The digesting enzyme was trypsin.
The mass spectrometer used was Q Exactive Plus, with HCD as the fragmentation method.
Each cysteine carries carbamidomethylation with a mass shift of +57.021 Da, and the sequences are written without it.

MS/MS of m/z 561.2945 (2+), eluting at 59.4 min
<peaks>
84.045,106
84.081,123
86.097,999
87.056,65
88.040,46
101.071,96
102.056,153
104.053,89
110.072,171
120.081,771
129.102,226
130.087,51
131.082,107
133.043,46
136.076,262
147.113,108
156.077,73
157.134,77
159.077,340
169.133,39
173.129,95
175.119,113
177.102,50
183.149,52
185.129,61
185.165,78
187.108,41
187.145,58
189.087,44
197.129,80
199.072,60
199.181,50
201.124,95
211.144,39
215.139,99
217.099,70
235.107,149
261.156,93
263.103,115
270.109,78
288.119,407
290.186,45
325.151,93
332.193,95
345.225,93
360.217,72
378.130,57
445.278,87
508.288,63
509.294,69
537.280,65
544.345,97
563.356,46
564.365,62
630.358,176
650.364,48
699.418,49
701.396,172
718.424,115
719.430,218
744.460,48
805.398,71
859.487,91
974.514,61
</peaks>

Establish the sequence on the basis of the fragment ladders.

The precursor's neutral mass is 1120.574 Da, given m/z 561.2945 and charge 2+.

y ions, from the C-terminus, starting at water plus a proton (19.018):
y1 147.113: +128.095 = K
y2 261.156: +114.043 = N
y3 332.193: +71.037 = A
y4 445.278: +113.085 = L/I
y5 544.345: +99.067 = V
y7 744.460: +200.115 = a mass that would fit L/I + S, or T + V
y8 859.487: +115.027 = D
y9 974.514: +115.027 = D
Whole peptide (MH+) minus the last y ion: 147.07 = F

b ladder from the N-terminus, baseline proton = 1.007:
b2 263.103: +262.096 = a mass that would fit D + F, or M + M
b3 378.130: +115.027 = D

Partial sequence: FDD[gap 200.115]VLANK. Any L could be I.

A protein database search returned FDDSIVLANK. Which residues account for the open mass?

The gap of 200.115 is SI, calculated 200.116.
The peptide's calculated mass is 1120.576 Da.

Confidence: 99%
Annotation: 147.11: y1, 261.16: y2, 332.19: y3, 445.28: y4, 544.35: y5, 744.46: y7, 859.49: y8, 974.51: y9, 263.10: b2, 378.13: b3, 129.10: y1-H2O, 130.09: y1-NH3, 235.11: a2, 84.08: K-NH3 immonium, 86.10: L/I immonium, 87.06: N immonium, 88.04: D immonium, 120.08: F immonium
Looks chimeric with: ESAMAGLDGLR (2+, m/z 560.28): 175.12: y1, 288.12: b3, 345.23: y3, 630.36: y6, 701.40: y7